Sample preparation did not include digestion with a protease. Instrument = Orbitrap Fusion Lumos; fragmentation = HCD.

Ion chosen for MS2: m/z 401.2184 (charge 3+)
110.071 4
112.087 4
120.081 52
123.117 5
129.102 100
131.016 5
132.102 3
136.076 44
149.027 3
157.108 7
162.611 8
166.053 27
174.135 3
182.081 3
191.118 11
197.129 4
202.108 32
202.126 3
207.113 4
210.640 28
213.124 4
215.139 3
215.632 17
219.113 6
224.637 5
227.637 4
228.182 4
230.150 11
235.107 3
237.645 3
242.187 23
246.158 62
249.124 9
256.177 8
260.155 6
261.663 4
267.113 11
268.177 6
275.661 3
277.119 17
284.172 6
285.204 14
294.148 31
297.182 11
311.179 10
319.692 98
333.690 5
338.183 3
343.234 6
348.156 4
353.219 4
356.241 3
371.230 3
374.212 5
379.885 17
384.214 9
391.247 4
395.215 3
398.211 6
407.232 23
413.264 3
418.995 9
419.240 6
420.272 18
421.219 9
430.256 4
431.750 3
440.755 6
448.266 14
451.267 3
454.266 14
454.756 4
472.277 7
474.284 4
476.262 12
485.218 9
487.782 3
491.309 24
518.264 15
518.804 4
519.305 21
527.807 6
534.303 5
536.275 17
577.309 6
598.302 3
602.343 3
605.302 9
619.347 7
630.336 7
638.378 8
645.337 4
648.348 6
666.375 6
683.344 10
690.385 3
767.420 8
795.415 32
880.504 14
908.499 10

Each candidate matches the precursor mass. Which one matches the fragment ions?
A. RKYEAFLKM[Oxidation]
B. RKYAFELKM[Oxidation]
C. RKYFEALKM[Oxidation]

The answer is B.

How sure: very strong
Ions assigned: {"Imm-R-17": 112.087, "Imm-F": 120.081, "Imm-Y": 136.076, "y1": 166.053, "b3-18(2+)": 215.632, "b3(2+)": 224.637, "y2-64": 230.150, "b4(2+)": 260.155, "b2-17": 268.177, "y2-17": 277.119, "b2": 285.204, "y2": 294.148, "b5(2+)": 333.690, "y3-64": 343.234, "AFE internal": 348.156, "ELK-18 internal": 353.219, "ELK internal": 371.230, "precursor-64(3+)": 379.885, "precursor-18(3+)": 395.215, "b6(2+)": 398.211, "y3": 407.232, "a3": 420.272, "b3-18": 430.256, "b3": 448.266, "b7(2+)": 454.756, "y4-64": 472.277, "a4": 491.309, "y4-18": 518.264, "b8(2+)": 518.804, "b4": 519.305, "y4": 536.275, "y5-64": 619.347, "a5": 638.378, "b5": 666.375, "y5": 683.344, "y6-64": 690.385, "a6": 767.420, "b6": 795.415, "a7": 880.504, "b7": 908.499}